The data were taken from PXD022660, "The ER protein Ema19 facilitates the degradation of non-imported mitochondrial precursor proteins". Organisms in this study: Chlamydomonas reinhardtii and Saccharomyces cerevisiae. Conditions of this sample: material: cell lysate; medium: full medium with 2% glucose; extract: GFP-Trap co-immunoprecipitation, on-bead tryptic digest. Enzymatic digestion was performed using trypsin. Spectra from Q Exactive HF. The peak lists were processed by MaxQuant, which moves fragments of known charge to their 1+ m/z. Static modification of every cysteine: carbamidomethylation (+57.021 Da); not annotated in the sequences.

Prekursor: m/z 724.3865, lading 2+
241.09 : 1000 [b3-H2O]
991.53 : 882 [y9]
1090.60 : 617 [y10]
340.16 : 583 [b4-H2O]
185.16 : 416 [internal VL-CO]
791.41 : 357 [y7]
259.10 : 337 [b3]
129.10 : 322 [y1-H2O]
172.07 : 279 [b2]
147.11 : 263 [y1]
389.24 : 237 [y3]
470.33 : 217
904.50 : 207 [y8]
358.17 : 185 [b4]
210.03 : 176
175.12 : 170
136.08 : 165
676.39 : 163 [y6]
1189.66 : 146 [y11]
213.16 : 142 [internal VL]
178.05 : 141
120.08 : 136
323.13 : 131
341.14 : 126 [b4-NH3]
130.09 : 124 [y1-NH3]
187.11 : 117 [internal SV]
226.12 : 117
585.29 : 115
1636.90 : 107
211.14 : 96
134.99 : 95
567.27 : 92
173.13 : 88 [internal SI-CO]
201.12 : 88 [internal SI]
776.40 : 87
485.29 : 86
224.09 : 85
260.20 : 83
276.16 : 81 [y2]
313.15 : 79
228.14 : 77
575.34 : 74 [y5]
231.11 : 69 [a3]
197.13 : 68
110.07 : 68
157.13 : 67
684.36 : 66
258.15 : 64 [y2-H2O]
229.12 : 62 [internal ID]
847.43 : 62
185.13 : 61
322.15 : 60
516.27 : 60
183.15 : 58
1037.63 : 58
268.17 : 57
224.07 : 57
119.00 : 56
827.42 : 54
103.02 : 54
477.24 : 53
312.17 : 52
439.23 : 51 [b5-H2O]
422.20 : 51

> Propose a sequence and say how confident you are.
1. NGSVVSIDTSVLEK (near certain)

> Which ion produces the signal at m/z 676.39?
The signal at m/z 676.39 corresponds to y6, namely the last 6 residues (TSVLEK), charge 1+.

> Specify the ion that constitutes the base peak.
m/z 241.09: b3-H2O, the first 3 residues (NGS), charge 1+ after loss of water.